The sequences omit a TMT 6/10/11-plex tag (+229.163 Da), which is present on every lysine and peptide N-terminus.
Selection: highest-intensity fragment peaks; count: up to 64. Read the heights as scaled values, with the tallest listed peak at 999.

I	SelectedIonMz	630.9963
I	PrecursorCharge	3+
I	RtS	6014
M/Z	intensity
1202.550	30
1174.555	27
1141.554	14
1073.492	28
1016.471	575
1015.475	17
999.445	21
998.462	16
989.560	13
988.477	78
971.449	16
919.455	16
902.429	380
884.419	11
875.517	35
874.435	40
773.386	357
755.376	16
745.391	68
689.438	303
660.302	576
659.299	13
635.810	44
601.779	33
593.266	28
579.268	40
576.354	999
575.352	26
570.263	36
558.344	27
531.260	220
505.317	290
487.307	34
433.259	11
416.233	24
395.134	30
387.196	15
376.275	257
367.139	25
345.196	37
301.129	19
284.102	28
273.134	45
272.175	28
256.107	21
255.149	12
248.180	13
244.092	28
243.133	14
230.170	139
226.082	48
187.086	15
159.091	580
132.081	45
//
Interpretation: DADEIENWIAEK 0.99
PTMs: only the fixed ones
Explained intensity: 91%
Cleavages seen: 11 of 11
Protein's organism: Drosophila melanogaster
Precursor neutral mass: 1889.967 Da
Order not shown by the fragments: none
Annotated peaks:
mz,ion
576.354,y3
159.091,imm(W)
660.302,b4
1016.471,b7
902.429,b6
773.386,b5
689.438,y4
505.317,y2
376.275,y1
531.260,b3
230.170,tag ion
988.477,a7
745.391,a5
226.082,EN-H2O internal
273.134,NW-CO internal
874.435,a6
345.196,b1
875.517,y5
487.307,y2-H2O
1202.550,b8
244.092,EN internal
1174.555,a8
558.344,y3-H2O
416.233,b2
999.445,b7-NH3
301.129,NW internal
998.462,b7-H2O
755.376,b5-H2O
243.133,EI internal
989.560,y6
884.419,b6-H2O

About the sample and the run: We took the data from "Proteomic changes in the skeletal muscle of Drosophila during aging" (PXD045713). Sample organism: Drosophila melanogaster. Recorded for this sample: run type: fraction series; strain: w1118; material: thorax (skeletal muscle), male; mixed conditions: age 1 week and 8 weeks; fraction: 3. Protein digestion was performed with trypsin. Instrument: Orbitrap Fusion; fragmentation: HCD.